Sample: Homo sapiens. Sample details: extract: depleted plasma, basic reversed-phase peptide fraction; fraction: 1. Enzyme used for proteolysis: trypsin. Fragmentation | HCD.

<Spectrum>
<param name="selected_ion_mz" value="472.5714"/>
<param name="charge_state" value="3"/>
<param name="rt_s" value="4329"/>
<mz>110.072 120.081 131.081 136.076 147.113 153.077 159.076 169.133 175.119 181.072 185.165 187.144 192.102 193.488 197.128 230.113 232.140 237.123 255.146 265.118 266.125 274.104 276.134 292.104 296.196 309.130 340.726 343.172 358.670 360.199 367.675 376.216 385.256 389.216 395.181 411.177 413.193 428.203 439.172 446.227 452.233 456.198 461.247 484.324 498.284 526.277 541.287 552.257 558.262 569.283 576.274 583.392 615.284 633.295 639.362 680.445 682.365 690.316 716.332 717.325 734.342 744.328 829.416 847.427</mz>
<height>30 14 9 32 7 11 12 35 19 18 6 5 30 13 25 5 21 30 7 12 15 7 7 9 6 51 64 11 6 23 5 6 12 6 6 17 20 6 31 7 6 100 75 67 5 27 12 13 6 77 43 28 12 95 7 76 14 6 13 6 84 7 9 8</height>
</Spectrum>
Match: [Carbamyl]-HQFLLTGDTQGR 0.99
Molecular formula: C60H94N20O20
Calculated monoisotopic mass: 1414.6953 Da
Precursor error: -2.1 ppm
Bonds covered: 11 of 11
From protein: Alpha-1B-glycoprotein (A1BG, P04217)
Observed mass: 1414.692 Da
Order not fixed by the main ion series: none
Identified fragments:
- 110.072: immonium H
- 120.081: immonium F
- 131.081: internal TG-CO
- 153.077: a(1)
- 159.076: internal TG
- 175.119: y(1)
- 181.072: b(1)
- 230.113: internal TQ
- 232.140: y(2)
- 274.104: internal TGD
- 276.134: internal QF
- 292.104: b(2)-NH3
- 309.130: b(2)
- 343.172: y(3)-NH3
- 358.670: y(7)-H2O++
- 360.199: y(3)
- 367.675: y(7)++
- 389.216: internal QFL
- 428.203: a(3)
- 439.172: b(3)-NH3
- 456.198: b(3)
- 461.247: y(4)
- 541.287: a(4)
- 552.257: b(4)-NH3
- 558.262: y(5)-H2O
- 569.283: b(4)
- 576.274: y(5)
- 615.284: y(6)-H2O
- 633.295: y(6)
- 682.365: b(5)
- 716.332: y(7)-H2O
- 734.342: y(7)
- 829.416: y(8)-H2O
- 847.427: y(8)